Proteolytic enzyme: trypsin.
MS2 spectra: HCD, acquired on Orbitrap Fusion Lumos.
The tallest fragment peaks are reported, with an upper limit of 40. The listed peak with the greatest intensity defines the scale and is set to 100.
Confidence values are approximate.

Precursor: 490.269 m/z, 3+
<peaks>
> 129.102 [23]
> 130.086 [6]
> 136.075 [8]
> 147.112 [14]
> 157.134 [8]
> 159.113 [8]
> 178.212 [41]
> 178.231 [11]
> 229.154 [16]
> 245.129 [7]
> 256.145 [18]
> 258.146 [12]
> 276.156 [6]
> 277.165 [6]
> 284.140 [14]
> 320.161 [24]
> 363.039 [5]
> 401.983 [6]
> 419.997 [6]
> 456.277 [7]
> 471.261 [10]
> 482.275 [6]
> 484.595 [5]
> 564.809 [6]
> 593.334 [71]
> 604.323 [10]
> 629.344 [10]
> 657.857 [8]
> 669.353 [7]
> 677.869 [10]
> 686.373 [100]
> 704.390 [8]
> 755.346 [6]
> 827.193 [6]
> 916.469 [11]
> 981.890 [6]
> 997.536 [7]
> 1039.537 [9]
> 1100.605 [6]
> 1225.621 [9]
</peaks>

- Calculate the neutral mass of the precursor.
  Computed: 1467.785 Da. Method: (m/z − 1.00728) × 3.

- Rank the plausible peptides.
    PWIRPDSK[GG]VEK (confidence 0.99)

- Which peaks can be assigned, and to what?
  686.373 is y10++ | 593.334 is y9++ | 129.102 is y1-H2O | 256.145 is a2 | 147.112 is y1 | 284.140 is b2 | 258.146 is y2-H2O | 916.469 is y7 | 677.869 is y10-NH3++ | 704.390 is y5 | 130.086 is y1-NH3 | 276.156 is y2 | 277.165 is b4++ | 484.595 is prec-NH3+++

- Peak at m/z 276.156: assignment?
  What appears at m/z 276.156 is y2, namely the last 2 residues (EK), charge 1+.

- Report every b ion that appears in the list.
  b2 and b4.